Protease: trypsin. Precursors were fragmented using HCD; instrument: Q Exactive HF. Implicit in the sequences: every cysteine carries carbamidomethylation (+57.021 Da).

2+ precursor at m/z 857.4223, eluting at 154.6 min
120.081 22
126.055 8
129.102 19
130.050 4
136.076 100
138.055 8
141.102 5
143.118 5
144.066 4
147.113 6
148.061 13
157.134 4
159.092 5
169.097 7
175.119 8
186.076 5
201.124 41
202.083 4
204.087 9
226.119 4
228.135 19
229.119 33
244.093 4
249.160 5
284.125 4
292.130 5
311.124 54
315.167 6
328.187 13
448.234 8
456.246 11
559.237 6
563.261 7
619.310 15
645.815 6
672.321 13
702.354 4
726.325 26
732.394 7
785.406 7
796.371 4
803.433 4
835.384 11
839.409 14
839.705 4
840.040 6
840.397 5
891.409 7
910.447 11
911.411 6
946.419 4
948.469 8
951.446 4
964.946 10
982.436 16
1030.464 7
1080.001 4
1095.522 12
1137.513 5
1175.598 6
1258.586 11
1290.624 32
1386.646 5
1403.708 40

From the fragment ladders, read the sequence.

Taking the precursor at m/z 857.4223 with its charge of 2+, we get a neutral mass of 1712.830 Da.

y ladder (C-terminus first), start = water + proton (19.018):
y1 148.061: +129.043 = E
y2 311.124: +163.063 = Y
y 796.371: +485.247 = a stretch that the mass alone does not identify
y 982.436: +186.065 = a gap that may be W, or A + D, or E + G (this step gives no order)
y 1095.522: +113.086 = L/I
y 1258.586: +163.064 = Y
y 1386.646: +128.060 = Q
How far from the last y ion to MH+? 327.19 = a stretch that the mass alone does not identify

From the N-terminus, the b series, with one proton (1.007) as its origin:
b2 229.119: +228.112 = a gap that may be D + L/I, or E + V, or M + P (this step gives no order)
b3 328.187: +99.068 = V
b4 456.246: +128.059 = Q
b5 619.310: +163.064 = Y
b6 732.394: +113.084 = L/I
b7 803.433: +71.039 = A
b 1175.598: +372.165 = possibly W + W
b 1290.624: +115.026 = D
b 1403.708: +113.084 = L/I
Difference between MH+ less water and the last b ion: 292.12 = a gap that may be E + Y (this step gives no order)

The complement of y 796.371 lies 115.04 from b 803.433: D
The complement of y 796.371 lies 257.12 from b 1175.598: a gap that may be A + W, or E + K (this step gives no order)

What the steps support is <gap 228.112>VQYLAD<gap 257.12>DLYE; they leave the rest open. Read L as L or I.

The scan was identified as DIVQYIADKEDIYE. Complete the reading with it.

Gap 228.112 -> DI (228.111)
Gap 257.12 -> KE (257.138)
Peptide mass: 1712.814 Da (calculated).

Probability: 0.99
Assigned peaks: 130.050 (y1-H2O), 136.076 (immonium Y), 148.061 (y1), 201.124 (a2), 228.135 (int. VQ), 229.119 (b2), 292.130 (int. QY), 311.124 (y2), 315.167 (int. ADK), 328.187 (b3), 456.246 (b4), 619.310 (b5), 645.815 (b11 2+), 702.354 (b12 2+), 732.394 (b6), 796.371 (y6), 803.433 (b7), 982.436 (y8), 1095.522 (y9), 1175.598 (b10), 1258.586 (y10), 1290.624 (b11), 1386.646 (y11), 1403.708 (b12)